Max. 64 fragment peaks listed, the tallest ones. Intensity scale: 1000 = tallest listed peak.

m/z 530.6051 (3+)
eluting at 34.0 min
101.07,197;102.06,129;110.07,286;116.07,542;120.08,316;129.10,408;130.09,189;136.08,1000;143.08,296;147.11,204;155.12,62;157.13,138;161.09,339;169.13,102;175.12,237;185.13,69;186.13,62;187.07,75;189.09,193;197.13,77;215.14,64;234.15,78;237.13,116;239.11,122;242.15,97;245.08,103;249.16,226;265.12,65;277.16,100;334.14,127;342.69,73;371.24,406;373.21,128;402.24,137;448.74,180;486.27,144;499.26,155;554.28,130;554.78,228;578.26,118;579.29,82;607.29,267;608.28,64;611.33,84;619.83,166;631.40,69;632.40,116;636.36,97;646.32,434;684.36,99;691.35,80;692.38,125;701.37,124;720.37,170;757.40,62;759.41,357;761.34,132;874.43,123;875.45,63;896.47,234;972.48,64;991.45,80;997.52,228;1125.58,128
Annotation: 101.07 Q immonium; 102.06 E immonium; 110.07 H immonium; 136.08 Y immonium; 161.09 a2; 175.12 y1; 189.09 b2; 237.13 int(TY-CO); 239.11 int(TH); 242.15 int(LQ); 245.08 int(DE); 249.16 int(YL-CO); 265.12 int(TY); 277.16 int(YL); 334.14 b3-H2O; 448.74 y7++; 499.26 y8++; 554.28 y9-H2O++; 554.78 y9-NH3++; 619.83 y10++; 646.32 y5; 701.37 y11++; 759.41 y6; 896.47 y7; 997.52 y8; 1125.58 y9
Likeliest peptide: STYLQTHIDEINR (confident, 99%)
Calculated mass: 1588.7845 Da
Matched intensity: 51%
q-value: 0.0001
Protein: Ribonuclease P protein component, mitochondrial (RPM2, Q02773)
Measured neutral mass: 1588.793 Da
Order taken from the database: S1-T2, D9-N12

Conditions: organism=Saccharomyces cerevisiae. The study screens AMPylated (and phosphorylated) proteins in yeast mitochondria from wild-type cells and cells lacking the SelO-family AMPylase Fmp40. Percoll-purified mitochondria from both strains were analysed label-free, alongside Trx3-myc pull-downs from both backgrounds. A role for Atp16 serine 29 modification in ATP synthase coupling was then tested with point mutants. Sample conditions: material: mitochondria; genotype: fmp40 deletion; method: Orbitrap Exploris 480, DDA positive mode. enzyme=trypsin. Fragmentation was carried out by HCD.